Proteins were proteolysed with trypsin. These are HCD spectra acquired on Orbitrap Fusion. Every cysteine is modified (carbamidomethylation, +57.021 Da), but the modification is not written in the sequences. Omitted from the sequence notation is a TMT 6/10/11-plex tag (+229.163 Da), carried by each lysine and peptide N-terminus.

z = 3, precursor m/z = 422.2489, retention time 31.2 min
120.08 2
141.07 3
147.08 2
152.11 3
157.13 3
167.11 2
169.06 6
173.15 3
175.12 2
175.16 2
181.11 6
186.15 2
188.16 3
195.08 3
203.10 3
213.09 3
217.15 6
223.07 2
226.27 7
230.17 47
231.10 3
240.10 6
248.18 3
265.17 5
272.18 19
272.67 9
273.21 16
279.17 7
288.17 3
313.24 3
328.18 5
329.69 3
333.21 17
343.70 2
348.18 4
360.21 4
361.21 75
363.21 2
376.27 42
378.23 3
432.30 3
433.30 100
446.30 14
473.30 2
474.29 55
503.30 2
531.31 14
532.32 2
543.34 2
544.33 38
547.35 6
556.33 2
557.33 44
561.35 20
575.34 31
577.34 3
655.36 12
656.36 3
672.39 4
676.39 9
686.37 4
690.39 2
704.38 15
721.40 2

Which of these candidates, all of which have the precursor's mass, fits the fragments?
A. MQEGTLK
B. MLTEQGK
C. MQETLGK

B, i.e. MLTEQGK.

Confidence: 0.99
Assigned peaks: y2 (433.30) | b1 (361.21) | b2 (474.29) | whole tag (230.17) | b3-H2O (557.33) | y1 (376.27) | y3-NH3 (544.33) | b3 (575.34) | y3 (561.35) | a1 (333.21) | b4 (704.38) | a2 (446.30) | a4 (676.39) | y3-NH3^2 (272.67) | a3 (547.35) | y2^2 (217.15) | b4-H2O (686.37) | internal TE-CO (203.10) | internal TE-H2O (213.09) | internal TE (231.10) | y3-H2O (543.34) | y4 (690.39)